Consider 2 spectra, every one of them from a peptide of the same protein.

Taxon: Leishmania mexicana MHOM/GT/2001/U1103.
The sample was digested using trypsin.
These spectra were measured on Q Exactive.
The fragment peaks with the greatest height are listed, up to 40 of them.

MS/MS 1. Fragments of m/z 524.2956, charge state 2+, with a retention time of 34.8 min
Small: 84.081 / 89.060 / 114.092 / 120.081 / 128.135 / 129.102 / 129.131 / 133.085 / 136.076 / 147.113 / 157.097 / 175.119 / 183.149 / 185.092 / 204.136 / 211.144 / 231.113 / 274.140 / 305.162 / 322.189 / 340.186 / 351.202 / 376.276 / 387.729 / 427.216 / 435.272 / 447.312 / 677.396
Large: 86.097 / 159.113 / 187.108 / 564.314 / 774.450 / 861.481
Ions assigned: 159.11 = a2; 187.11 = b2; 861.48 = y7; 86.10 = imm(L/I); 564.31 = y4; 774.45 = y6; 677.40 = y5; 183.15 = PI-28 internal; 120.08 = imm(F); 175.12 = y1; 157.10 = SP-28 internal; 435.27 = y3; 387.73 = y6^2; 185.09 = SP internal; 211.14 = PI internal; 322.19 = y2; 274.14 = b3; 305.16 = y2-17; 340.19 = PIE internal; 427.22 = SPIE internal
Best match: SVSPIEIFR, confident

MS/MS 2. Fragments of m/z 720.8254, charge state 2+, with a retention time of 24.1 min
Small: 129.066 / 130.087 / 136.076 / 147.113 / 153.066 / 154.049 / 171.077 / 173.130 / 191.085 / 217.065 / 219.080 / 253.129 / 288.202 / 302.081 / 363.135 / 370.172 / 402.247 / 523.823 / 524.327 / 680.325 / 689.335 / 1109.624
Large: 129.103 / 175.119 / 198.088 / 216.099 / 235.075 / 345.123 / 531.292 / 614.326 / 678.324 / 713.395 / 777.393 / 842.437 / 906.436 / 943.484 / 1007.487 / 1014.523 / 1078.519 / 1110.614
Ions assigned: 943.48 = y8-64; 175.12 = y1; 1007.49 = y8; 1014.52 = y9-64; 906.44 = y7; 842.44 = y7-64; 713.40 = y6-64; 777.39 = y6; 1078.52 = y9; 614.33 = y5-64; 678.32 = y5; 216.10 = b3; 198.09 = b3-18; 345.12 = b4-18; 235.08 = SM(ox) internal; 531.29 = y4; 402.25 = y3; 363.14 = b4; 219.08 = M(ox)A internal; 129.07 = b2; 370.17 = b5-64; 288.20 = y2; 217.07 = SM(ox)-18 internal; 191.09 = M(ox)A-28 internal
Best match: AGSM(ox)ATEVM(ox)ENIR, confident

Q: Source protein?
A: p-glycoprotein (LMXM_33_0990, E9B4S1).

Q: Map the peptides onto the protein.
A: SVSPIEIFR (115-123), AGSMATEVMENIR (311-323).

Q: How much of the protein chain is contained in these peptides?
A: Covered: 22 of 1341 residues = 2%.